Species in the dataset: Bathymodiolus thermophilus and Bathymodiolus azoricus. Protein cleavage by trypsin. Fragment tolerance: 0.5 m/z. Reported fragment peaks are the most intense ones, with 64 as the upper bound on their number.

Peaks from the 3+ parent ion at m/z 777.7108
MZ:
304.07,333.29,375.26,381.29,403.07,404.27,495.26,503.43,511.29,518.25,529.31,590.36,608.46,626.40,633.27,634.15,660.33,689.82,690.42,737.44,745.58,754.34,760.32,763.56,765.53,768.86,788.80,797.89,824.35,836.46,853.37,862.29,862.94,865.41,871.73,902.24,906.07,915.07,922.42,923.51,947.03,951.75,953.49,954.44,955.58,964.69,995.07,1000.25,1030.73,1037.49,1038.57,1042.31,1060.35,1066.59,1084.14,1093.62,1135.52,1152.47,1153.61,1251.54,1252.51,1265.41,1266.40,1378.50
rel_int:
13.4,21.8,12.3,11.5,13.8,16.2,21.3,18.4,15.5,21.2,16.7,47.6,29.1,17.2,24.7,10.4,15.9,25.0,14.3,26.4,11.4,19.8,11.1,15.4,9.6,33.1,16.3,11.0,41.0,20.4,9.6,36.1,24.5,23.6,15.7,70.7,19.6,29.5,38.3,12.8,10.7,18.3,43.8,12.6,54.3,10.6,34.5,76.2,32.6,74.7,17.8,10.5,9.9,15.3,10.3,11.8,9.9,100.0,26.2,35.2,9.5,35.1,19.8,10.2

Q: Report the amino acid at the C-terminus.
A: Lysine, K.

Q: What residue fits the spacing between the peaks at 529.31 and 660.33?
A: A residue mass of 131.04, that of methionine (M), matches the observed gap of 131.02.

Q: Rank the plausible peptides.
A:
- SAIASVMQQEGYIESFSVAGEK (very strong)

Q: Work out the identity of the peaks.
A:
333.29,y3
404.27,y4
503.43,y5
511.29,b6-H2O
529.31,b6
590.36,y6
633.27,b12^2+
660.33,b7
689.82,b13^2+
737.44,y7
745.58,b14-H2O^2+
754.34,b14^2+
763.56,y14-H2O^2+
797.89,b15^2+
824.35,y8
836.46,y15^2+
871.73,b16^2+
902.24,y16^2+
906.07,b17-H2O^2+
915.07,b17^2+
951.75,y17^2+
953.49,y9
954.44,y9 isotope
955.58,b18-H2O^2+
964.69,b18^2+
995.07,y18^2+
1000.25,b19^2+
1030.73,y19^2+
1066.59,y10
1084.14,b21-H2O^2+

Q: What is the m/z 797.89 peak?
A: At m/z 797.89 the ion is b15^2+, which denotes the first 15 residues (SAIASVMQQEGYIES), charge 2+.

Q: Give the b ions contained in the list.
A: b6, b7, b12, b13, b14, b15, b16, b17, b18 and b19.

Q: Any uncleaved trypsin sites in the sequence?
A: Zero.